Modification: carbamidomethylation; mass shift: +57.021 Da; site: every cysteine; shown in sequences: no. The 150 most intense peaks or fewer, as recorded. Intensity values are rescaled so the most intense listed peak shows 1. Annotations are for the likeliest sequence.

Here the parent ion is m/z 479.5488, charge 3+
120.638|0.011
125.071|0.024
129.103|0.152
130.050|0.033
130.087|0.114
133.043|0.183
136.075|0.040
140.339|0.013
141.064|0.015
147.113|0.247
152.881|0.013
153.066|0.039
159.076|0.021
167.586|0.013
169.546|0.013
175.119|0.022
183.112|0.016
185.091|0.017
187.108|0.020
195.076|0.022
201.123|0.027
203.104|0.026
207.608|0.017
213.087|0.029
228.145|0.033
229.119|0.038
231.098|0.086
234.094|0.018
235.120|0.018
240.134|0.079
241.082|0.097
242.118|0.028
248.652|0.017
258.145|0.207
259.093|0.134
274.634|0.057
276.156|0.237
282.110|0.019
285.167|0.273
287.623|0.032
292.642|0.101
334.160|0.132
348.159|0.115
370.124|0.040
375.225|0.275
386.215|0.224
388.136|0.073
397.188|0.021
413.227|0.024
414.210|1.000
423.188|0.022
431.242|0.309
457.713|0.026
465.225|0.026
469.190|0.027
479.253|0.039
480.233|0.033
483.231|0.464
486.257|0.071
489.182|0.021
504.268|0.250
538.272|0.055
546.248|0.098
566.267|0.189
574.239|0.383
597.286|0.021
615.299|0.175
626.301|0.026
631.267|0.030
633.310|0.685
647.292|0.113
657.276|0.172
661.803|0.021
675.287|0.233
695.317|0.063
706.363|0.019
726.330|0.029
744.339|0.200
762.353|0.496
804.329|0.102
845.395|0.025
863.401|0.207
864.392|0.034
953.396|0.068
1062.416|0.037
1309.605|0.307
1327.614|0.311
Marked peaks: 147.113 (y1 +K), 276.156 (y2 +E), 375.225 (y3 +V), 504.268 (y4 +E), 633.310 (y5 +E), 762.353 (y6 +E), 863.401 (y7 +T), 228.145 (b2 +RA), 285.167 (b3 +G), 414.210 (b4 +E), 207.608 (b4²⁺), 574.239 (b5 +C), 287.623 (b5²⁺), 675.287 (b6 +T), 804.329 (b7 +E), 1062.416 (b9 +EE), 129.103 (y1-H2O), 130.087 (y1-NH3), 258.145 (y2-H2O), 486.257 (y4-H2O), 615.299 (y5-H2O), 744.339 (y6-H2O), 845.395 (y7-H2O), 397.188 (b4-NH3), 657.276 (b6-H2O), 386.215 (a4), 546.248 (a5), 647.292 (a6), 201.123 (EV-CO internal), 203.104 (TE-CO internal), 213.087 (TE-H2O internal), 229.119 (EV internal), 231.098 (TE internal), 241.082 (EE-H2O internal), 259.093 (EE internal), 370.124 (EEE-H2O internal), 388.136 (EEE internal), 489.182 (TEEE internal), 133.043 (C(cam) immonium)
Hits: {"RAGECTEEEVEK": "near certain, 99%"}
PTMs: only the fixed ones; Molecular formula: C56H93N17O25S; Calculated monoisotopic mass: 1435.6249 Da; Intensity explained: 69%; Bonds covered: 10 of 11; Observed mass: 1435.625 Da; Residues whose order the peaks leave open: R1-A2

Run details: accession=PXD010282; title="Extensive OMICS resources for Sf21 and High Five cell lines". The study covers Spodoptera frugiperda and Trichoplusia ni. Sample conditions: strain: High Five; material: cells; extract: tryptic peptides, high pH reversed-phase prefractionated; method: MaxQuant Andromeda peak list, HCD FTMS. The peptides come from proteins digested with trypsin. Multiply charged fragments may be listed at their singly charged m/z, since the data were charge-deconvoluted.